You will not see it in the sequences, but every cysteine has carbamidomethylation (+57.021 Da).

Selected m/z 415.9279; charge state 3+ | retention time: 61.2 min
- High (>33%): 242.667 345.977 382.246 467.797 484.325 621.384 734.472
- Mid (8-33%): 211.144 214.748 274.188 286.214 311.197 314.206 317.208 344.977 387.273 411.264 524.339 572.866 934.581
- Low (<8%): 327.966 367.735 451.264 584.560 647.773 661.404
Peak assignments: y2 +VR (274.19), y3 +L (387.27), y4 +P (484.33), y4(2+) (242.67), y5 +H (621.38), y5(2+) (311.20), y6 +I (734.47), y6(2+) (367.74), y7 +K[Lactyl] (934.58), y7(2+) (467.80), y8(2+) +L (524.34), y9(2+) +P (572.87), y9(3+) (382.25), internal PL (211.14), internal LK[Lactyl]-CO (286.21), internal LK[Lactyl] (314.21), internal PLK[Lactyl] (411.26), internal PLK[Lactyl]IH (661.40)
Peptide matches: {"TPLK[Lactyl]IHPLVR": "90%"}
Molecular formula: C58H100N16O14
Cleavages seen: 8 of 9
From protein: Metastasis-associated protein MTA2 (MTA2, O94776)
Species: Homo sapiens
Neutral mass: 1244.762 Da
Residues whose order the peaks leave open: V9-R10

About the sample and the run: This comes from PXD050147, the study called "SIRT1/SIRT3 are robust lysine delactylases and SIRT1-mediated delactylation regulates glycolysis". Species sampled: Homo sapiens. Conditions of this sample: strain: HepG2; material: cells; health: hepatoblastoma; genotype: wild type; extract: lysine lactylation peptide enrichment (pan anti-Kla). Protease used: trypsin. Run on Q Exactive HF, fragmented with HCD.